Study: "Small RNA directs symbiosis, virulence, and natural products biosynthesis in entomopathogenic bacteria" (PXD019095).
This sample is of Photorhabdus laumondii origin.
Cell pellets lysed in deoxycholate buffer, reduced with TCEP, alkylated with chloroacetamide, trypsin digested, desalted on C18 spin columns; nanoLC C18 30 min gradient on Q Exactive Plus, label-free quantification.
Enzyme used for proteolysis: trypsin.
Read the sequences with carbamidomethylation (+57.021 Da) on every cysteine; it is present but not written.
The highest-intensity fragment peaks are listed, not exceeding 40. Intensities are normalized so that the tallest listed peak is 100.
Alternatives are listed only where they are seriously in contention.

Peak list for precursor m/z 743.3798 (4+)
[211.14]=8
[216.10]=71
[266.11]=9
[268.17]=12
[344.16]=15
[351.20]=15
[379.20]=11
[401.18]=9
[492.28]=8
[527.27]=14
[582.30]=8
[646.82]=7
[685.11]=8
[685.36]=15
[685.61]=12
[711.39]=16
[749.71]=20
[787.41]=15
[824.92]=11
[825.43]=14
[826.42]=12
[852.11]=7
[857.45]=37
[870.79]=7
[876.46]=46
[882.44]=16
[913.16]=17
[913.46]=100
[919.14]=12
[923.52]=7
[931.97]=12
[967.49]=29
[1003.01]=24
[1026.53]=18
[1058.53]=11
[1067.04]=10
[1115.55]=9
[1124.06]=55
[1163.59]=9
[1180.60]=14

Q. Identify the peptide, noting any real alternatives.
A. SQQGPLINQAAVDKVEEHISDAISHGAR (confidence 99%)

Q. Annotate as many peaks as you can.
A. b2 216.10 | y21++ 1124.06 | y25+++ 876.46 | y24+++ 857.45 | y18++ 967.49 | y19++ 1003.01 | y21+++ 749.71 | y10 1026.53 | y7 711.39 | y16++ 882.44 | b3 344.16 | y22+++ 787.41 | y5 527.27 | y22++ 1180.60 | y15++ iso1 825.43 | int. GPL 268.17 | y17++ 931.97 | y8 826.42 | y26+++ 919.14 | y15++ 824.92 | y20-NH3++ 1058.53 | y20++ 1067.04 | y11 1163.59 | y21-NH3++ 1115.55 | b4 401.18 | int. PL 211.14 | y11++ 582.30 | y12++ 646.82

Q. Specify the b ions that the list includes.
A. b2, b3 and b4.

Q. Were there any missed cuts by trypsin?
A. Cleavage did not occur after K14; the total is 1.